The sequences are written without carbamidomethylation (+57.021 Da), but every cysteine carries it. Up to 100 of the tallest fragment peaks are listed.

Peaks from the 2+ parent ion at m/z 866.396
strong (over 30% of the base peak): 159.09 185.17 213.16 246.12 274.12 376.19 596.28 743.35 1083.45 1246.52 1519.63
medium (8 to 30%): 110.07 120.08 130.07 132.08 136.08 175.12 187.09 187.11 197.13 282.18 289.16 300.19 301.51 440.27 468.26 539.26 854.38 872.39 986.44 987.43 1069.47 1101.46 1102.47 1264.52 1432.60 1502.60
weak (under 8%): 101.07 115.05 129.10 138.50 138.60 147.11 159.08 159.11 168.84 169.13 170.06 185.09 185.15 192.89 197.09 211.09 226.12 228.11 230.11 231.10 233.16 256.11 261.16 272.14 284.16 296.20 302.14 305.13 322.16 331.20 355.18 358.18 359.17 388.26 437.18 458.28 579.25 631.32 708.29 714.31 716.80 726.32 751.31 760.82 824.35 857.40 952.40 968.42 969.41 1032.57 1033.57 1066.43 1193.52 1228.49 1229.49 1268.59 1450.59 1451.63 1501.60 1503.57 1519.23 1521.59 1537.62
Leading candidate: LVSWYD(-18.01)NEFGYSNR
ID confidence: 90%
Modifications: dehydration on D6 | Elemental formula: C80H106N20O24 | Theoretical neutral mass: 1730.7689 Da | Intensity explained: 76% | Measured neutral mass: 1730.777 Da | Order not fixed by the main ion series: L1-V2
Assignments: 175.12: y(1), 289.16: y(2), 376.19: y(3), 539.26: y(4), 596.28: y(5), 743.35: y(6), 872.39: y(7), 986.44: y(8), 1083.45: y(9), 1246.52: y(10), 1432.60: y(11), 716.80: y(11)²⁺, 1519.63: y(12), 213.16: b(2), 300.19: b(3), 1193.52: b(10), 272.14: y(2)-NH3, 358.18: y(3)-H2O, 359.17: y(3)-NH3, 579.25: y(5)-NH3, 726.32: y(6)-NH3, 854.38: y(7)-H2O, 968.42: y(8)-H2O, 969.41: y(8)-NH3, 1066.43: y(9)-NH3, 1228.49: y(10)-H2O, 1229.49: y(10)-NH3, 708.29: y(11)-NH3²⁺, 1501.60: y(12)-H2O, 1502.60: y(12)-NH3, 751.31: y(12)-H2O²⁺, 282.18: b(3)-H2O, 468.26: b(4)-H2O, 631.32: b(5)-H2O, 185.17: a(2), 159.11: int. VS-CO, 187.11: int. VS, 246.12: int. SW-CO, 256.11: int. SW-H2O, 274.12: int. SW, 437.18: int. SWY, 120.08: immonium F, 136.08: immonium Y, 159.09: immonium W

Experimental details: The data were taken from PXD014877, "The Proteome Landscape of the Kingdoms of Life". Peptides were generated by digestion with trypsin. Instrument and fragmentation method: Q Exactive, HCD.